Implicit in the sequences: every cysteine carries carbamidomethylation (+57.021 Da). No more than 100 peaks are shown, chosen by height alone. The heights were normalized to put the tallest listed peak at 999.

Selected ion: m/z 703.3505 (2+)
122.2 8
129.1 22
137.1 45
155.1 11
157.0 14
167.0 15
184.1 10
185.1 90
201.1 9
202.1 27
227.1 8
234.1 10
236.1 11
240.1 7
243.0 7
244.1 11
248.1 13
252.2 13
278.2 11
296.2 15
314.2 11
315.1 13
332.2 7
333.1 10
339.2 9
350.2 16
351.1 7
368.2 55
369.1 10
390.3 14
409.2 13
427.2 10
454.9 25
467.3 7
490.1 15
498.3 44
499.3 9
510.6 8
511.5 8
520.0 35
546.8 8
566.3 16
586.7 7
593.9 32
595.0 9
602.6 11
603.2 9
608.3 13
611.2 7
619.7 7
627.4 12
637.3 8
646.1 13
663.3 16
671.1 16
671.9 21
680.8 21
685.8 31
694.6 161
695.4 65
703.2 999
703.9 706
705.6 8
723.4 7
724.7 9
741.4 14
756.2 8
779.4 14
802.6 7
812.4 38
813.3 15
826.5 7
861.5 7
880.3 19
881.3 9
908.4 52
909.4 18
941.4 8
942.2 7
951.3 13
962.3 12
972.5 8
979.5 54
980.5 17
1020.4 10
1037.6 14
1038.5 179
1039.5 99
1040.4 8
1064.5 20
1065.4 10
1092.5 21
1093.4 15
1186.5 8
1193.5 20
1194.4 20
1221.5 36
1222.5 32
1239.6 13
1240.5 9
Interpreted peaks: 167.0 is y1-H2O, 184.1 is b2-H2O, 185.1 is y1, 202.1 is b2, 296.2 is y2-H2O, 314.2 is y2, 350.2 is b3-H2O, 368.2 is b3, 369.1 is b3 13C, 409.2 is y3-H2O, 427.2 is y3, 454.9 is b8^2, 498.3 is y4, 499.3 is y4 13C, 520.0 is y9^2, 566.3 is a5, 593.9 is y10-H2O^2, 627.4 is y5, 694.6 is precursor-H2O^2, 723.4 is y6-H2O, 741.4 is y6, 779.4 is b7, 812.4 is y7, 813.3 is y7 13C, 908.4 is b8, 909.4 is b8 13C, 941.4 is y8, 962.3 is b9-NH3, 979.5 is b9, 980.5 is b9 13C, 1020.4 is y9-H2O, 1038.5 is y9, 1039.5 is y9 13C, 1092.5 is b10, 1093.4 is b10 13C, 1221.5 is b11, 1222.5 is b11 13C
Rank 1: NSR[Label:13C(6)15N(4)]PEANEALER[Label:13C(6)15N(4)]
Estimated probability: 99%
Elemental formula: C43[13C]12H92N12[15N]8O22
Monoisotopic mass: 1404.6860 Da
Precursor mass error: +0.3 ppm
Matched intensity: 33%
Measured neutral mass: 1404.686 Da
Residues whose order the peaks leave open: N1-S2

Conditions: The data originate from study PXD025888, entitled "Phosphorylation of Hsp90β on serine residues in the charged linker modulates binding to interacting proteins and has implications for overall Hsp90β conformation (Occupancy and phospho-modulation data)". The sample was taken from Homo sapiens. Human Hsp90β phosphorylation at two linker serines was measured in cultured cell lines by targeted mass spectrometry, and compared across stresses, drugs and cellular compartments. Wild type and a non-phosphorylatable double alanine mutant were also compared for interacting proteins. Instrument for these spectra: Orbitrap Fusion. Fragment m/z values are accurate only to about 0.5.